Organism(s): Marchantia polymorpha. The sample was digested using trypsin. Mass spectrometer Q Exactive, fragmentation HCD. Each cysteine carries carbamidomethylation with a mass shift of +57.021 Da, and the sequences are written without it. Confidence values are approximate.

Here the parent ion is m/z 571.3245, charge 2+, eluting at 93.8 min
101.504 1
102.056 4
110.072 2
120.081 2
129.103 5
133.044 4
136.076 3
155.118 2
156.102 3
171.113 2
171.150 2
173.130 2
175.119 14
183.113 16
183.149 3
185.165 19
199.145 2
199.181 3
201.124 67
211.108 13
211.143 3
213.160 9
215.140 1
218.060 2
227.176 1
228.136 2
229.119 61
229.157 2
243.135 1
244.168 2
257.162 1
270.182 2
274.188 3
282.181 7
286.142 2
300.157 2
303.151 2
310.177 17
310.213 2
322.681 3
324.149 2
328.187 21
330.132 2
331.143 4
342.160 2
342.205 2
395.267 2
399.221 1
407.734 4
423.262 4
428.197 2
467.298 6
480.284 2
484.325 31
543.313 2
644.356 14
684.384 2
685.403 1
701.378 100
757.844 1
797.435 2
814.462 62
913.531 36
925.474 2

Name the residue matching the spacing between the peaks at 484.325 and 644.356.
Subtraction gives 160.031, which matches the residue mass of cysteine (C) with carbamidomethylation (160.031).

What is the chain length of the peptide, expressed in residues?
The peptide has 10 residues.

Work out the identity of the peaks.
a1 (102.056), immonium C(cam) (133.044), internal-LG (171.113), internal-VV-CO (171.150), y1 (175.119), internal-PI-CO (183.149), internal-VL-CO (185.165), internal-VV (199.145), a2 (201.124), b2-H2O (211.108), internal-PI (211.143), internal-VL (213.160), internal-GC (218.060), b2 (229.119), y2-NH3 (257.162), internal-VLG (270.182), y2 (274.188), b3-H2O (310.177), internal-PIV (310.213), y5 2+ (322.681), b3 (328.187), internal-LGC (331.143), y7-NH3 2+ (399.221), y7 2+ (407.734), b4-H2O (423.262), internal-LGCP (428.197), y4-NH3 (467.298), b5-H2O (480.284), y4 (484.325), y5 (644.356), y6 (701.378), y7-NH3 (797.435), y7 (814.462), y8 (913.531)

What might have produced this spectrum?
1) EVVLGCPIVR (0.99)